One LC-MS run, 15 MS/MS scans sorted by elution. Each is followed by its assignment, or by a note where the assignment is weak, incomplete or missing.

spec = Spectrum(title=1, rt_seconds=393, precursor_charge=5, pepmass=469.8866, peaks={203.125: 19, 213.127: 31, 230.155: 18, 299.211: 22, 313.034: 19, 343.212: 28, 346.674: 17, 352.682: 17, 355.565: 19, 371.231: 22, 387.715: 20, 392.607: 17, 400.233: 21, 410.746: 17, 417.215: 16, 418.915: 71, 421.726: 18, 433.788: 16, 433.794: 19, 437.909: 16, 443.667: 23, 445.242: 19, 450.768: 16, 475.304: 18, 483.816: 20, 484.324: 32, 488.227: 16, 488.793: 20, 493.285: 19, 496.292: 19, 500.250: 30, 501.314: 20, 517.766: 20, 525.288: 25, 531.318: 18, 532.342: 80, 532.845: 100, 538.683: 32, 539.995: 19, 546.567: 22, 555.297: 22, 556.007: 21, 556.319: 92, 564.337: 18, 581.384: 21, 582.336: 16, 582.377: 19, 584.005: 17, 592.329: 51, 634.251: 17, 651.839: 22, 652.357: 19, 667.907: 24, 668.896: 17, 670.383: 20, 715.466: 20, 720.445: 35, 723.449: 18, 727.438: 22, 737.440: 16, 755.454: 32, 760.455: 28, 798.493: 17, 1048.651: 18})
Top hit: ARAEKKAAGKGDVPTKRPPVLR (fairly confident, 90%)
Peaks accounted for: y_8-NH3 2+ (475.304), y_8 2+ (483.816), y_4 (484.324), y_9 2+ (532.342), y_9 2+ 13C (532.845), b_5 (556.319), y_5 (581.384), b_12 2+ (592.329), y_12 2+ (667.907), y_6-NH3 (720.445), b_7-H2O (737.440), b_7 (755.454), y_14 2+ (760.455)

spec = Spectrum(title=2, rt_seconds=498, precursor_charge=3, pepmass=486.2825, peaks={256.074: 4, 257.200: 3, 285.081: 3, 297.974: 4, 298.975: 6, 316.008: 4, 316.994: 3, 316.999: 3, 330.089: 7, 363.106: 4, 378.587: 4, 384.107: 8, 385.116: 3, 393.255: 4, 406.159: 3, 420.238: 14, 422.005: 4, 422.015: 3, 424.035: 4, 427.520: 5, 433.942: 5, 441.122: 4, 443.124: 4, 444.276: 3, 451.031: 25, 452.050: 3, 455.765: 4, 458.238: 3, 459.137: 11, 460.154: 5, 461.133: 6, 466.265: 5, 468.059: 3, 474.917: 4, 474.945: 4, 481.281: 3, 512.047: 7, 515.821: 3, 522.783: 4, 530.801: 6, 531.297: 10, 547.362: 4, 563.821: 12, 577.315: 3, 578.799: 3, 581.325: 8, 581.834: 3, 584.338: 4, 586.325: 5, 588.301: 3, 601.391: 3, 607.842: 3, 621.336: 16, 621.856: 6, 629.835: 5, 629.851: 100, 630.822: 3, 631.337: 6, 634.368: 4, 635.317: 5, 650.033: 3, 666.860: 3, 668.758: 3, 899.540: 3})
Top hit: VVPTFGKKKGPNAN (tentative, 60%)
Peaks accounted for: y_8-NH3 2+ (420.238), y_10 2+ (530.801), internal PTFGK (531.297), y_11 2+ (581.325), y_12-NH3 2+ (621.336), y_12 2+ (629.851)

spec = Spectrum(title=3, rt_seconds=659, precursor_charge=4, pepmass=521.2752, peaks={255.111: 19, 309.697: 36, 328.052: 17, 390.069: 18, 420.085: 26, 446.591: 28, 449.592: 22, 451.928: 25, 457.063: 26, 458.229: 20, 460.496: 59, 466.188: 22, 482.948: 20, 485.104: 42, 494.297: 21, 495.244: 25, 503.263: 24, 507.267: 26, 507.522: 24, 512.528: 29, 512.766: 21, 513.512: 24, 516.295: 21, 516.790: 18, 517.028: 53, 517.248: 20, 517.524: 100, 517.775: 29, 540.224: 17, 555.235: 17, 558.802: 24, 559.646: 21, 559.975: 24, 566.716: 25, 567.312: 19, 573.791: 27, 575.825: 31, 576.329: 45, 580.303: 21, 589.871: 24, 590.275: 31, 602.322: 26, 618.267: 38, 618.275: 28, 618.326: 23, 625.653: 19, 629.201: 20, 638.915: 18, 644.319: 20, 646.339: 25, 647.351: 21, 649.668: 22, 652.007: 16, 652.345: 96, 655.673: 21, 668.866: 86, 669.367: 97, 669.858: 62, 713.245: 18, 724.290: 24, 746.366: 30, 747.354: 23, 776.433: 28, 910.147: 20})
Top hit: GADRMSKWTSKRGPRTFT (fairly confident, 90%)
Peaks accounted for: y_4-NH3 (507.267), y_9-H2O 2+ (516.295), y_9-NH3 2+ (516.790), prec-NH3 4+ (517.028), b_9 2+ (517.248), y_10-NH3 2+ (567.312), y_10 2+ (575.825), a_6 (590.275), b_6 (618.267), y_16 3+ (652.007), y_11 2+ (668.866), y_11 2+ 13C (669.367), b_7 (746.366), y_13 2+ (776.433)

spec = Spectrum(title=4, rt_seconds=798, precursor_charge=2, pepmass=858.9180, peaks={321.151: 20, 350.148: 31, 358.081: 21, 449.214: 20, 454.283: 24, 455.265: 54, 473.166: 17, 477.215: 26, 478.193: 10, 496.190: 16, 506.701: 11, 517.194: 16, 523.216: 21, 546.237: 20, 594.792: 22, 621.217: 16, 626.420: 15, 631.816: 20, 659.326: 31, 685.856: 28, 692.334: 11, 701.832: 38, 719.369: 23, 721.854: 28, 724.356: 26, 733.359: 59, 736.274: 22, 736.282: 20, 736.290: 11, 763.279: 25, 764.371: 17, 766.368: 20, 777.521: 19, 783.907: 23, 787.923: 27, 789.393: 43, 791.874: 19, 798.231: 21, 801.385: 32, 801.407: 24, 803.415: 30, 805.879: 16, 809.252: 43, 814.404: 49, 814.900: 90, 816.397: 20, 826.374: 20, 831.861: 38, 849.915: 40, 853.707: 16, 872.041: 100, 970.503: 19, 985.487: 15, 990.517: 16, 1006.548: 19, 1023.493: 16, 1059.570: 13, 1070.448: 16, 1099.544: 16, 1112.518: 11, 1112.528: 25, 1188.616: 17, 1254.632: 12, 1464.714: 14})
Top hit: GGAYQKPTKQEEFYA (confident, 99%)
Peaks accounted for: y_7-NH3 2+ (449.214), b_5 (477.215), b_12 2+ (659.326), b_13-NH3 2+ (724.356), y_12 2+ (766.368), b_8 (803.415), b_14-NH3 2+ (805.879), b_14 2+ (814.404), b_14 2+ 13C (814.900), prec-H2O 2+ (849.915), b_10 (1059.570), y_9 (1112.528), b_11 (1188.616), b_13 (1464.714)

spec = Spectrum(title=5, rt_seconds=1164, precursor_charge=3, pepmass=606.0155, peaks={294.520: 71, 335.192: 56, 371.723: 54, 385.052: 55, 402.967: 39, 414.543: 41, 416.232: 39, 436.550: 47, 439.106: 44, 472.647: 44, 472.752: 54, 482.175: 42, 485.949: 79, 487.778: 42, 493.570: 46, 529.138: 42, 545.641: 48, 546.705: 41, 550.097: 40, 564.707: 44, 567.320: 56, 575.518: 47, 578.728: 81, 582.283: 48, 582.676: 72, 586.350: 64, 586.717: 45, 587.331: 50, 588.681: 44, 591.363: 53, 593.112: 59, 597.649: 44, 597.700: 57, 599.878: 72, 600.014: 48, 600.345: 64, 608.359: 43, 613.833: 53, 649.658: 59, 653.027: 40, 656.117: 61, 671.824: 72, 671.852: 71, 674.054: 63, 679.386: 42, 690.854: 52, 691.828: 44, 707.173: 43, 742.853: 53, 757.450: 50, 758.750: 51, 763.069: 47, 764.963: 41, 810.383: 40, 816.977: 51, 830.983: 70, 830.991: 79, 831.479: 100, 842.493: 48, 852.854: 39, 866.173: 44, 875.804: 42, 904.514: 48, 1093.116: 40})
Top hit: ALKTRGNTPKYGLIFH (fairly confident, 90%)
Peaks accounted for: y_3 (416.232), y_8 2+ (487.778), prec-H2O 3+ (600.014), prec-NH3 3+ (600.345), b_14 2+ (757.450), b_15 2+ (830.983), b_15 2+ 13C (831.479), b_8 (842.493)

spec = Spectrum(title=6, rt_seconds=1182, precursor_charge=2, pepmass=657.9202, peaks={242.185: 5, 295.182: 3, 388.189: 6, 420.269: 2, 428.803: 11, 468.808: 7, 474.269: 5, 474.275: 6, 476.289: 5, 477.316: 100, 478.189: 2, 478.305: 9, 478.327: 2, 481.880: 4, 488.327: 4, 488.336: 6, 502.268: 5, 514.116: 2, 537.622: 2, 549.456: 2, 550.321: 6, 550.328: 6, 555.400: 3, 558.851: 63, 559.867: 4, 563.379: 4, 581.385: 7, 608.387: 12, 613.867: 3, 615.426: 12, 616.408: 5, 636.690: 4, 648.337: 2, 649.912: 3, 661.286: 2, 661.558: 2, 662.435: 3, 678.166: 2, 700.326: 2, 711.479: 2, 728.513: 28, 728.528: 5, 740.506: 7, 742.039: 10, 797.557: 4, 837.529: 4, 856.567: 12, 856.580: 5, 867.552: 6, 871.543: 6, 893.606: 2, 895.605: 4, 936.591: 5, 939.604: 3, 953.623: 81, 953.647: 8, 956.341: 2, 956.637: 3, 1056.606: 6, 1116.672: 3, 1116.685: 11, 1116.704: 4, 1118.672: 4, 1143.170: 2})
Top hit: VVYPQLKLKAR (confident, 99%)
Peaks accounted for: internal LK (242.185), y_7-NH3 2+ (420.269), y_8-NH3 2+ (468.808), y_8 2+ (477.316), internal YPQL (502.268), y_9-NH3 2+ (550.328), y_9 2+ (558.851), y_10 2+ (608.387), y_5 (615.426), y_6-NH3 (711.479), y_6 (728.513), y_7 (856.567), y_8-NH3 (936.591), y_8 (953.623), y_9 (1116.685)

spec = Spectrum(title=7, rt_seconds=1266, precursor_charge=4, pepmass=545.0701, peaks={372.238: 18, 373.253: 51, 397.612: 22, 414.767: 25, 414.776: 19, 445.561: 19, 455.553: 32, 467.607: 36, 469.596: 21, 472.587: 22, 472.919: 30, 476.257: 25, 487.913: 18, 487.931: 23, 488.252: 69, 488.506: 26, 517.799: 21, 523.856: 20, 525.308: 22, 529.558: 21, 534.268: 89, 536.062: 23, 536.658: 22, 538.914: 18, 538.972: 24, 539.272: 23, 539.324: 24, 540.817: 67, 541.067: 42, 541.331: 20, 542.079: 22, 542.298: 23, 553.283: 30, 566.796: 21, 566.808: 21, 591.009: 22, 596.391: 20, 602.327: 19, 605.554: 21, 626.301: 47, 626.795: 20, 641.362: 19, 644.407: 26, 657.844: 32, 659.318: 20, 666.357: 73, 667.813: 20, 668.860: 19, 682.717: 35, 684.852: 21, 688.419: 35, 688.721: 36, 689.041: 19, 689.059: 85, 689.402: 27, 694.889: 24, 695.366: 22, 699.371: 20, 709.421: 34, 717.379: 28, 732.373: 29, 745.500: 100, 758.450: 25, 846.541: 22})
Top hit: RVYDKVQNEAKTPLKKFL (fairly confident, 90%)
Peaks accounted for: y_6 2+ (373.253), y_7-H2O 2+ (414.767), b_4 (534.268), prec-NH3 4+ (540.817), prec-NH3 4+ 13C (541.067), b_9 2+ (566.796), b_15 3+ (591.009), y_16 3+ (641.362), b_11-NH3 2+ (657.844), b_11 2+ (666.357), b_17 3+ (682.717), y_6 (745.500), y_13 2+ (758.450), y_7 (846.541)

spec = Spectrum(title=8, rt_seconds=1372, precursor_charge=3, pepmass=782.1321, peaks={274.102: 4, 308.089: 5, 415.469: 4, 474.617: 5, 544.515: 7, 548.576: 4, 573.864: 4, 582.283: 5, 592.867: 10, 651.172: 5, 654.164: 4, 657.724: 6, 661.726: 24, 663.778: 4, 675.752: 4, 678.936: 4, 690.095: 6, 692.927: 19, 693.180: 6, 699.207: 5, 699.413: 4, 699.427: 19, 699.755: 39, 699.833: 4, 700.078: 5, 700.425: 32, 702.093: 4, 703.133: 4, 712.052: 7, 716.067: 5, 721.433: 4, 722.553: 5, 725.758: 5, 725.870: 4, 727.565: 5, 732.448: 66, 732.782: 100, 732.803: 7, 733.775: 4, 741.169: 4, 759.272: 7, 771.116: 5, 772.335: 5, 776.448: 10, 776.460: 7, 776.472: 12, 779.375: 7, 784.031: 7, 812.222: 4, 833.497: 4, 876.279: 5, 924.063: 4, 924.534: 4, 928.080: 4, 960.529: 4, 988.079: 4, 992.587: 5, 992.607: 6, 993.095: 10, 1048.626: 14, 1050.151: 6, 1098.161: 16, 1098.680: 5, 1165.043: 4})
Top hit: VAAKKTKKSLESINSRLQLVM (fairly confident, 90%)
Peaks accounted for: b_11 2+ (592.867), b_13 2+ (692.927), prec-NH3 3+ (776.460), y_8 (960.529), y_17 2+ (988.079), b_19 2+ (1048.626), b_20 2+ (1098.161)

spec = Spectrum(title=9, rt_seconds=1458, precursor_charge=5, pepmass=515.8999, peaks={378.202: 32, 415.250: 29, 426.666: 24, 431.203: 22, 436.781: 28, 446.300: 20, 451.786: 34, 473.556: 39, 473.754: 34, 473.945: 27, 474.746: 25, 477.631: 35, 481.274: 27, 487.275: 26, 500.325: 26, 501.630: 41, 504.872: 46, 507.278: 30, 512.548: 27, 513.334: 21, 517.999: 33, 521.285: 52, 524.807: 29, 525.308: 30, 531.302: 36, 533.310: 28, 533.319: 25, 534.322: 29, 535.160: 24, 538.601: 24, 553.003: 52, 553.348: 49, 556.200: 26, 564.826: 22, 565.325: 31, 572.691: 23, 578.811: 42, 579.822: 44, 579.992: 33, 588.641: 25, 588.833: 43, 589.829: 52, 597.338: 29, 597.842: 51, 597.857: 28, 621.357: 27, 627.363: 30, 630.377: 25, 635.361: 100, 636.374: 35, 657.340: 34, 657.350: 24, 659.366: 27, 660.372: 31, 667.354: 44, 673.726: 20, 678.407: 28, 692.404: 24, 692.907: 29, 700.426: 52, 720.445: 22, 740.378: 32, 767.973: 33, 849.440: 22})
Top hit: SRWFGKPSPLLLQYSVKEKRR (fairly confident, 90%)
Peaks accounted for: y_7 2+ (451.786), b_8 2+ (473.754), y_11 3+ (473.945), y_8-NH3 2+ (524.807), y_8-NH3 2+ 13C (525.308), y_8 2+ (533.310), b_10 2+ (578.811), y_9-NH3 2+ (588.833), y_9 2+ (597.338), b_11 2+ (635.361)

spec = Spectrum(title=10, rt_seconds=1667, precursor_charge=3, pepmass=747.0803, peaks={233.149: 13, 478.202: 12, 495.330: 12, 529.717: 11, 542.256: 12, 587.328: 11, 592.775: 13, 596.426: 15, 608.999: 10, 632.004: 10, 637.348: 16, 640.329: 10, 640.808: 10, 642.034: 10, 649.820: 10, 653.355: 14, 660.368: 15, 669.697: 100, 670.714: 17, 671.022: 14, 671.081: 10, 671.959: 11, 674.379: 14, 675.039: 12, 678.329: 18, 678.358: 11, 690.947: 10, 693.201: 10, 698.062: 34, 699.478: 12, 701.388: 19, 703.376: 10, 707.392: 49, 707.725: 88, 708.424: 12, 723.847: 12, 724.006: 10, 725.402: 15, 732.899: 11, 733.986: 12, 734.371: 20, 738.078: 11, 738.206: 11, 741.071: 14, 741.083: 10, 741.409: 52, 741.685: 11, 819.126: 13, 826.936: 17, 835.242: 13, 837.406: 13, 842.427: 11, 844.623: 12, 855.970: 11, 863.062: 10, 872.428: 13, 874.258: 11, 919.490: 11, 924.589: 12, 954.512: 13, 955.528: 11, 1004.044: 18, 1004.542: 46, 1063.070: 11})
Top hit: [+42.0106]-THEEHHAAKTLGIGKAIAVLT (fairly confident, 90%)
Peaks accounted for: y_2 (233.149), b_8 2+ (478.202), b_9 2+ (542.256), b_10 2+ (592.775), b_11-NH3 2+ (640.808), b_13 2+ (734.371), prec-H2O 3+ (741.071), prec-NH3 3+ (741.409), b_15 2+ (826.936), y_10-H2O (924.589), b_18 2+ (954.512), b_19 2+ (1004.044)

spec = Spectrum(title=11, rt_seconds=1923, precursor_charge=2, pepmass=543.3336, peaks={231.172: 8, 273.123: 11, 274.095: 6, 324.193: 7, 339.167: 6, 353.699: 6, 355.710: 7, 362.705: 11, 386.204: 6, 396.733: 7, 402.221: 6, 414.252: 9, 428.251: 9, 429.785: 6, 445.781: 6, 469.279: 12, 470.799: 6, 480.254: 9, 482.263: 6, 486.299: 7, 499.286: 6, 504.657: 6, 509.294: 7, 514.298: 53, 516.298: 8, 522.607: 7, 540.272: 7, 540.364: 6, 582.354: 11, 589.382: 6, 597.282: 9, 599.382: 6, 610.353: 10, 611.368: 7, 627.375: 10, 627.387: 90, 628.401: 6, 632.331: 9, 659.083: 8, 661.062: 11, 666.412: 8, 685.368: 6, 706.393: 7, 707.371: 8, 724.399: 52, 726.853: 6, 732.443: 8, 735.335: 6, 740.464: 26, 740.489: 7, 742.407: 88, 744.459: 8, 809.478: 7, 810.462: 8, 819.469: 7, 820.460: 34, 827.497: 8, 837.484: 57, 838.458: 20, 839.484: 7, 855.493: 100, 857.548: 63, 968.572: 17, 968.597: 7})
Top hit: EVLKTNGLLV (confident, 99%)
Peaks accounted for: y_2 (231.172), b_3-H2O (324.193), b_7-H2O 2+ (362.705), internal TNGL (386.204), b_8 2+ (428.251), b_7-H2O (724.399), b_7 (742.407), y_7 (744.459), a_8 (827.497), b_8-H2O (837.484), b_8-NH3 (838.458), b_8 (855.493), y_8 (857.548), b_9 (968.572)

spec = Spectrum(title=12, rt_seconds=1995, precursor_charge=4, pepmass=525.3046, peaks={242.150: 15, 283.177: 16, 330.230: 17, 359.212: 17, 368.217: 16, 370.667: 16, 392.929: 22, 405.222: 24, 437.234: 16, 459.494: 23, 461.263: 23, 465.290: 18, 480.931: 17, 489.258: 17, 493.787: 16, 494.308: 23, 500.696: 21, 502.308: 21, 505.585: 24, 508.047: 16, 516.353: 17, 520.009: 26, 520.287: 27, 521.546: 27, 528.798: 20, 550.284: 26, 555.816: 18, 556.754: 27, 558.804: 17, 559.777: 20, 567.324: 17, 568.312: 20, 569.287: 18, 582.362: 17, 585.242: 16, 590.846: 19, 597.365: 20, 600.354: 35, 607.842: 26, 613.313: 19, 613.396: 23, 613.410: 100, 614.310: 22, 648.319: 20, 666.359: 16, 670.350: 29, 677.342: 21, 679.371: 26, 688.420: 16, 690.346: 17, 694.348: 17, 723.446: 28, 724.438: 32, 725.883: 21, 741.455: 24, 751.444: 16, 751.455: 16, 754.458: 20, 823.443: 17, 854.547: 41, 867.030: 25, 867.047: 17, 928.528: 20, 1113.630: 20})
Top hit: MGLAM[+15.9949]KLQNLQLQPGKAKL (tentative, 55%); M[+15.9949]GLAMKLQNLQLQPGKAKL (doubtful, 30%)
Positional isomers that this scan does not fully resolve.
Peaks accounted for under the best match: y_5 (516.353), b_10-NH3 2+ (550.284), b_10 2+ (558.804), y_6 (613.396), b_11-NH3 2+ (614.310), b_6 (648.319), b_12 2+ (679.371), y_7-NH3 (724.438), y_7 (741.455), y_8 (854.547)

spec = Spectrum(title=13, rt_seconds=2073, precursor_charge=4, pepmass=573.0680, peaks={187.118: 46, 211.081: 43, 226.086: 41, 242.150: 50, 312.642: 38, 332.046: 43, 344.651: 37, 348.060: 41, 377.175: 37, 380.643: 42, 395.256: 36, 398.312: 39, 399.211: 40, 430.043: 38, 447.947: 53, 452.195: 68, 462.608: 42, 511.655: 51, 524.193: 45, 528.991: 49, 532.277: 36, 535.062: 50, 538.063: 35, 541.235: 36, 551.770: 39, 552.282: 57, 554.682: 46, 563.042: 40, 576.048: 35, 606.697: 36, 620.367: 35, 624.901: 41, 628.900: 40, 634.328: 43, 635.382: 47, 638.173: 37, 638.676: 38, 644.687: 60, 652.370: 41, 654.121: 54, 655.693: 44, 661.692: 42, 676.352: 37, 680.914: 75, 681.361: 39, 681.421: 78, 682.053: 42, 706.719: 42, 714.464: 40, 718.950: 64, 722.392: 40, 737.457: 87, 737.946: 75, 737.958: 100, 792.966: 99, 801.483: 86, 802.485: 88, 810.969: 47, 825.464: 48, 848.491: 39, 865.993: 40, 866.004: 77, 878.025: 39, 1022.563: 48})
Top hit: ASSGGQAEQLDALVKKDKVVVF (tentative, 60%)
Peaks accounted for: b_7-H2O (541.235), y_12 2+ (680.914), y_12 2+ 13C (681.421), y_19 3+ (682.053), y_13 2+ (737.457), y_13 2+ 13C (737.958), y_14-NH3 2+ (792.966), y_14 2+ (801.483), y_15 2+ (866.004), y_19 2+ (1022.563)

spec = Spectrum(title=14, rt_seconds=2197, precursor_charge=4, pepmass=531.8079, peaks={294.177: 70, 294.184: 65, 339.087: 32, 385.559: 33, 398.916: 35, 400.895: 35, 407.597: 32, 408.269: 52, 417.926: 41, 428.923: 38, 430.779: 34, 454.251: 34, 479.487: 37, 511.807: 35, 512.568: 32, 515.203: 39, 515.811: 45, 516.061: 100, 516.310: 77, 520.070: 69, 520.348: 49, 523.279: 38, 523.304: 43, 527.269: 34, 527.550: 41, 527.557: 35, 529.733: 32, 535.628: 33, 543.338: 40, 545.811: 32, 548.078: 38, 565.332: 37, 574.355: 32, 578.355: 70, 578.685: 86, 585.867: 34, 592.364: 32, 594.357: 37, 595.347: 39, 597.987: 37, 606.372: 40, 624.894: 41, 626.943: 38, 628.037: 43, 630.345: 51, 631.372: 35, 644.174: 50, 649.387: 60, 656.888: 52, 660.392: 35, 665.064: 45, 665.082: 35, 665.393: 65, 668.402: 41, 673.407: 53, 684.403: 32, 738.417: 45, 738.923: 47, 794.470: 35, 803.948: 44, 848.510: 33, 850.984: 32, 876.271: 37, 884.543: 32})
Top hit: M[+15.9949]LMPKKNRIAIYELLFK (tentative, 50%); MLM[+15.9949]PKKNRIAIYELLFK (tentative, 40%)
Positional isomers that this scan does not fully resolve.
Peaks accounted for under the best match: y_2 (294.184), prec-CH4SO 4+ (515.811), prec-CH4SO 4+ 13C (516.061), prec-CH4SO 4+ 13C2 (516.310), y_4 (520.348), prec-NH3 4+ (527.550), b_13 3+ (535.628), y_14 3+ (578.355), y_14 3+ 13C (578.685), y_5-H2O (631.372), y_5 (649.387), b_11 2+ (656.888), b_12 2+ (738.417), b_12 2+ 13C (738.923)

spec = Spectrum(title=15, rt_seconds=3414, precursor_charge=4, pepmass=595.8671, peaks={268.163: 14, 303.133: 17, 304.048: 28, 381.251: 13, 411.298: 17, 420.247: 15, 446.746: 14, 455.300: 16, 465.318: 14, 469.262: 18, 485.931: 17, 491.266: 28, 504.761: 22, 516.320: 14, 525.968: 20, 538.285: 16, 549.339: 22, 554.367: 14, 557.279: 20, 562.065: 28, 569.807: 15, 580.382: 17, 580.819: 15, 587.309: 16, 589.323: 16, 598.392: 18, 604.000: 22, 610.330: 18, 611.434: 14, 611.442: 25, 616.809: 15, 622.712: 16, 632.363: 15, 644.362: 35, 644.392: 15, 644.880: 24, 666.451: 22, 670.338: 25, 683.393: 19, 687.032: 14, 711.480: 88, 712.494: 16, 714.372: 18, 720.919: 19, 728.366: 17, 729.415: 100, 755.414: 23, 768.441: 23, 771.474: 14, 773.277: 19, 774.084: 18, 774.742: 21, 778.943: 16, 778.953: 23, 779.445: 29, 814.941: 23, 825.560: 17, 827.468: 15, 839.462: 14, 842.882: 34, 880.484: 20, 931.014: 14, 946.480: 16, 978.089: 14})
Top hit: AKLLALTLVGLVLALYKNHRSS (fairly confident, 90%)
Peaks accounted for: internal LLAL (411.298), y_9 2+ (538.285), y_11 2+ (644.362), b_7 (711.480), y_6 (728.366), y_13 2+ (729.415), y_14 2+ (778.953), y_18 2+ (978.089)

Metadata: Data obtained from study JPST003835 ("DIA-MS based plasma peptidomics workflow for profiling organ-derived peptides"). Sample organism: Mus musculus. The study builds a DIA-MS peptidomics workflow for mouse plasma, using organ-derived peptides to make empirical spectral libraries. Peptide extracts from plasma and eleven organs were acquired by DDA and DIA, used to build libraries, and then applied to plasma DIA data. Recorded for this sample: material: liver; extract: endogenous peptide extract. Protease digestion: not performed. The spectra were recorded on timsTOF HT.